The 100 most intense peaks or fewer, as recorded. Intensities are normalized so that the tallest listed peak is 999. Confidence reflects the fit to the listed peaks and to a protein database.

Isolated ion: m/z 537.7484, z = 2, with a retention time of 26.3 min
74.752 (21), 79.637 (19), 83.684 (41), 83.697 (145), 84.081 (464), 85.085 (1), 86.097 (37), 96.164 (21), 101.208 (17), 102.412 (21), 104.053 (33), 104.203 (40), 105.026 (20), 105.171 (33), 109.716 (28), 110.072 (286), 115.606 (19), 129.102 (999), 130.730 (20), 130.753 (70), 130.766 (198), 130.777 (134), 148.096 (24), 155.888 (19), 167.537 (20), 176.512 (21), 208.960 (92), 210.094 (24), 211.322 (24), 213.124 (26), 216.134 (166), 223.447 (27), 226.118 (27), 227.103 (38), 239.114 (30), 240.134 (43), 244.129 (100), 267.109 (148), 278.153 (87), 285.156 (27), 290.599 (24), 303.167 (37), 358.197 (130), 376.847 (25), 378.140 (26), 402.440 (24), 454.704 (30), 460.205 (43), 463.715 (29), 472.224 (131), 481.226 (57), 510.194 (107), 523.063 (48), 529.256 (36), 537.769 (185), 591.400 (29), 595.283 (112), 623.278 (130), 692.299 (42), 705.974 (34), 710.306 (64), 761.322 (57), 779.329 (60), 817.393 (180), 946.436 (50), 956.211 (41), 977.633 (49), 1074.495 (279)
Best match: HEENISSKM, 0.99
Calculated mass: 1073.4812 Da
Precursor error: +1.0 ppm
Share of listed intensity explained: 30%
Backbone bonds with an ion: 5 of 8
Protein's organism: Homo sapiens
Measured neutral mass: 1073.482 Da
Residues the ladder does not order: H1-E2, E3-N4, K8-M9
Ion assignments: 84.081 imm. K-NH3, 85.085 imm. K-NH3 M+1, 86.097 imm. L/I, 104.053 imm. M, 110.072 imm. H, 239.114 a2, 267.109 b2, 278.153 y2, 285.156 SSK-H2O internal, 303.167 SSK internal, 378.140 b3-H2O, 454.704 b8-NH3++, 510.194 b4, 595.283 a5, 623.278 b5, 692.299 b6-H2O, 710.306 b6, 779.329 b7-H2O

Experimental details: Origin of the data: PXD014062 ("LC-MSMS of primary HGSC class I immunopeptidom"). Source organism: Homo sapiens. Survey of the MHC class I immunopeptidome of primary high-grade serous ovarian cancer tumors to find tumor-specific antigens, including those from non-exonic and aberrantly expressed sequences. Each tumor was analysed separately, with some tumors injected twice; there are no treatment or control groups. Peptides analyzed as is, no protease digest. Spectra were acquired on Q Exactive HF.